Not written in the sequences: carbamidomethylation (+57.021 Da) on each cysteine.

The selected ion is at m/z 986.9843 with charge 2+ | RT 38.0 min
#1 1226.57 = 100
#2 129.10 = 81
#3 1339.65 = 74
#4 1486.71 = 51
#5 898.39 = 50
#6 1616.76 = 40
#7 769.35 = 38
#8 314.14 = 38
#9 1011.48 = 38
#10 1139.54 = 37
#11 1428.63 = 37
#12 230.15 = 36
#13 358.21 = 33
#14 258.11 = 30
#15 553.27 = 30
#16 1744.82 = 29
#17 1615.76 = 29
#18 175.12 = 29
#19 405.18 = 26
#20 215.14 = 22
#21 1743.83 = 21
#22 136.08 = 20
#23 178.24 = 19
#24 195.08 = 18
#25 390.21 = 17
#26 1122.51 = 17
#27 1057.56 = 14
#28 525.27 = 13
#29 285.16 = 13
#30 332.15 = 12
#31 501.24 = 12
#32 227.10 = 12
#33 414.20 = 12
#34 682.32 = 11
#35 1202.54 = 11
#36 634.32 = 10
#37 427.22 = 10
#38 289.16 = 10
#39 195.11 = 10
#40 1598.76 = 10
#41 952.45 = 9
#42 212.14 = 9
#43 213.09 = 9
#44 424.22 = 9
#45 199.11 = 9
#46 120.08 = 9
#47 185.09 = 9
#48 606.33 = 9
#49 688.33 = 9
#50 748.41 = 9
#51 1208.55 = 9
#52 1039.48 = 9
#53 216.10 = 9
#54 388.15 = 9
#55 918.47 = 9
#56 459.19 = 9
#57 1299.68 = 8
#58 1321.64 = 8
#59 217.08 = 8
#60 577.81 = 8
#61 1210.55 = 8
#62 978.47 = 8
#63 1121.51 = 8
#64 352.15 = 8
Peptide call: TKQEFLSQIESEYTNR, 0.99
Molecular formula: C85H133N23O31
Theoretical neutral mass: 1971.9538 Da
Precursor mass error: +0.1 ppm
Share of listed intensity explained: 65%
Backbone bonds with an ion: 14 of 15
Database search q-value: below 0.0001
Precursor neutral mass: 1971.954 Da
Order taken from the database: T1-K2
Fragment assignments: imm. F at 120.08, imm. Y at 136.08, y1 at 175.12, b2-H2O at 212.14, SQ internal at 216.10, ES internal at 217.08, b2 at 230.15, QE internal at 258.11, y2 at 289.16, b3 at 358.21, y3 at 390.21, QEF internal at 405.18, y4 at 553.27, a5 at 606.33, b5 at 634.32, y5 at 682.32, y6 at 769.35, y7 at 898.39, precursor-NH3++ at 978.47, y8 at 1011.48, b9-H2O at 1057.56, y9-H2O at 1121.51, y9-NH3 at 1122.51, y9 at 1139.54, y10-H2O at 1208.55, y10 at 1226.57, y11-H2O at 1321.64, y11 at 1339.65, y12 at 1486.71, y13 at 1615.76, y13 isotope at 1616.76, y14 at 1743.83, y14 isotope at 1744.82

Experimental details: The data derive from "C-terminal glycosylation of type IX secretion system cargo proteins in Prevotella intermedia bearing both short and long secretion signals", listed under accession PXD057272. Origin (species): Prevotella intermedia ATCC 25611 = DSM 20706. Recorded for this sample: strain: ATCC 25611; medium: brain-heart infusion and tryptic soy broth with hemin, vitamin K and cysteine; time: 24 h growth. Protease: trypsin. MS/MS acquired on Orbitrap Fusion Lumos.